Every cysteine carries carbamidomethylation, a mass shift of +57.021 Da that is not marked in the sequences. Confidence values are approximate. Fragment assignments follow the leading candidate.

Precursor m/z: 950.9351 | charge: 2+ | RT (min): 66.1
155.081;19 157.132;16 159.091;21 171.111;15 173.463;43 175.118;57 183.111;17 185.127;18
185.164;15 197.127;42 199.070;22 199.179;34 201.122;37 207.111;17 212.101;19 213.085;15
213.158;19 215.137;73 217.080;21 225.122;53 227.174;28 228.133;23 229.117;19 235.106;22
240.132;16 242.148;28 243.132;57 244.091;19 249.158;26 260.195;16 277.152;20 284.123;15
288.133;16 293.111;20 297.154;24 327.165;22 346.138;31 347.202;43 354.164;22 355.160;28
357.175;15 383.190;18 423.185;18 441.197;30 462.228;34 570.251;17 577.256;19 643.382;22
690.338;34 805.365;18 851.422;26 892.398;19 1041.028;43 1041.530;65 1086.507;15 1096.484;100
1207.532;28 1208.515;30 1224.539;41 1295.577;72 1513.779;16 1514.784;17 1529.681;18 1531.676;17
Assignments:
175.118 y1
347.202 y3
462.228 y4
577.256 y5
690.338 y6
892.398 y8
1224.539 y11
1295.577 y12
1529.681 y14
243.132 b2
805.365 b7
1096.484 b10
225.122 b2-H2O
354.164 b3-H2O
441.197 b4-H2O
215.137 a2
199.070 internal-ES-H2O
201.122 internal-DL-CO
207.111 internal-SF-CO
217.080 internal-ES
229.117 internal-DL
235.106 internal-SF
Likeliest peptide: ELESFAQFGSDLDDATR
Assignment confidence: 99%
Also possible: none
PTMs: none; Molecular formula: C81H121N21O32; Precursor mass error: +3.7 ppm; Share of listed intensity explained: 46%; Bonds covered: 12 of 16; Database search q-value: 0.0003; Precursor neutral mass: 1899.856 Da; Residues the ladder does not order: E1-L2, S4-F5, F8-G9, A15-T16

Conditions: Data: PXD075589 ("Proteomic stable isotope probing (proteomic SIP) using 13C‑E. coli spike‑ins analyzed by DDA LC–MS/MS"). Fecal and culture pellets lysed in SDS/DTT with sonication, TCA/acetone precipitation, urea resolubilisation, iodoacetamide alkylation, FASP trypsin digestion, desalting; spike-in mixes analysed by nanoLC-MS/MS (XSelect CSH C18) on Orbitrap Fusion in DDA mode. Sample details: organism: mouse gut microbiome with Escherichia coli spike-in; material: feces peptides spiked with E. coli peptides; treatment: 13C-labeled E. coli peptide spike-in; dose: 50 atom% 13C. enzyme=trypsin. Acquisition details: instrument Orbitrap Fusion, fragmentation HCD.